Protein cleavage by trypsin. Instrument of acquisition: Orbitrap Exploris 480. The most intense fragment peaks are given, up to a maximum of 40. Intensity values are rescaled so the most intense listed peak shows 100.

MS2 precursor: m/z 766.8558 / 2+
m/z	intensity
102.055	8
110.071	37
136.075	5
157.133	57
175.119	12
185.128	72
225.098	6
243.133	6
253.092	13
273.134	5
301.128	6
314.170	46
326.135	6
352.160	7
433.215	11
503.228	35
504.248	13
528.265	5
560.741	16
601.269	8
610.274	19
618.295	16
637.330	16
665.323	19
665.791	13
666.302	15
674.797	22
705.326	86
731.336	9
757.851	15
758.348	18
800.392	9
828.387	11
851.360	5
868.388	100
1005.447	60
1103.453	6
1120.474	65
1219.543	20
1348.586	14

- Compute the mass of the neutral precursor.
  It comes to 1531.697 Da, via (m/z − 1.00728) × 2.

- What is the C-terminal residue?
  Residue: arginine (R).

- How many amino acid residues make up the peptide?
  The peptide is 14 residues long.

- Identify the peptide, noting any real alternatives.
  #1 ALEVDHYSNAGNSR - almost certain

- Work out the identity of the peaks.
  102.055 Imm-E; 110.071 Imm-H; 136.075 Imm-Y; 157.133 a2; 175.119 y1; 185.128 b2; 225.098 int. DH-CO; 243.133 int. LE; 253.092 int. DH; 273.134 int. HY-CO; 301.128 int. HY; 314.170 b3; 352.160 int. VDH; 433.215 y4; 503.228 y9^2; 504.248 y5; 528.265 b5; 560.741 y10^2; 601.269 y6-NH3; 610.274 y11^2; 618.295 y6; 637.330 a6; 665.323 b6; 665.791 y12-H2O^2; 674.797 y12^2; 705.326 y7; 731.336 y13^2; 757.851 p-H2O^2; 758.348 p-NH3^2; 800.392 a7; 828.387 b7; 851.360 y8-NH3; 868.388 y8; 1005.447 y9; 1103.453 y10-NH3; 1120.474 y10; 1219.543 y11; 1348.586 y12

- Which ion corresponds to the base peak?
  The m/z 868.388 peak is y8, meaning the last 8 residues (YSNAGNSR), charge 1+.

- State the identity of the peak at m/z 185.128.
  The annotation at m/z 185.128 is b2, which stands for the first 2 residues (AL), charge 1+.